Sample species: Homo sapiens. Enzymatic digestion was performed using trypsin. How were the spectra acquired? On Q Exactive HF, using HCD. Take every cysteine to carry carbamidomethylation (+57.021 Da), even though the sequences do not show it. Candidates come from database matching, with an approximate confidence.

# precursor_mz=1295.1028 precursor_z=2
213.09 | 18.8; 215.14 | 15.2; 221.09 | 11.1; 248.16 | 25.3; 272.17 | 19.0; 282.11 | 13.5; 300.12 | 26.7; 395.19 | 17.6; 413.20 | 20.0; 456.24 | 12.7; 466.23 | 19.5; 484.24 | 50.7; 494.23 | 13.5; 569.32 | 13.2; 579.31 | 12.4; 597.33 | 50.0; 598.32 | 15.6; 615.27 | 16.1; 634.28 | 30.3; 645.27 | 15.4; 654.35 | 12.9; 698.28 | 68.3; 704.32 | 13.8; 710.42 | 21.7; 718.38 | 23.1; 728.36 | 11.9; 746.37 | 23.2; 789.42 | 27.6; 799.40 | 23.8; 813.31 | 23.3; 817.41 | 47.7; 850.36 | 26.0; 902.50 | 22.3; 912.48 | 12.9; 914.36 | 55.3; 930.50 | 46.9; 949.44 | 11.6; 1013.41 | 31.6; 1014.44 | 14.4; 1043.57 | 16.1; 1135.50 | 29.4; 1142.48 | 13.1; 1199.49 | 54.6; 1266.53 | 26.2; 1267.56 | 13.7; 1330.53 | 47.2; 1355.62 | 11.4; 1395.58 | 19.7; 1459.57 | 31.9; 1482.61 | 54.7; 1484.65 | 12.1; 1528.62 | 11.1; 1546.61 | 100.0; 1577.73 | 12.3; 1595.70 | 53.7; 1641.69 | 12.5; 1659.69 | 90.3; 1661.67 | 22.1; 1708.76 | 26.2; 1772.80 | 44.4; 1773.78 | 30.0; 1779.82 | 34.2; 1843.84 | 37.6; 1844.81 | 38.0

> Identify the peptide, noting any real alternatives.
- YGLPDSLAILSEMGEVTDGM[+15.9949]MDTK - 0.90
- YGLPDSLAILSEMGEVTDGMM[+15.9949]DTK - 0.05

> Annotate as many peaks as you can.
ion	m/z
y2 +TK	248.16
y4 +MD	494.23
y6 +GM[+15.9949]	698.28
y7 +D	813.31
y8 +T	914.36
y9 +V	1013.41
y10 +E	1142.48
y11 +G	1199.49
y12 +M	1330.53
y13 +E	1459.57
y14 +S	1546.61
y15 +L	1659.69
y16 +I	1772.80
y17 +A	1843.84
b2 +YG	221.09
b7	746.37
b8 +A	817.41
b9 +I	930.50
b10 +L	1043.57
y6-CH4SO	634.28
y8-CH4SO	850.36
y11-CH4SO	1135.50
y12-CH4SO	1266.53
y13-CH4SO	1395.58
y14-CH4SO	1482.61
y14-H2O	1528.62
y15-CH4SO	1595.70
y15-H2O	1641.69
y17-CH4SO	1779.82
b6-H2O	615.27
b7-H2O	728.36
b8-H2O	799.40
b9-H2O	912.48
a7	718.38
a8	789.42
a9	902.50
int. PD	213.09
int. PDS-H2O	282.11
int. PDS	300.12
int. LPDS	413.20
int. PDSLA	484.24
int. PDSLAI	597.33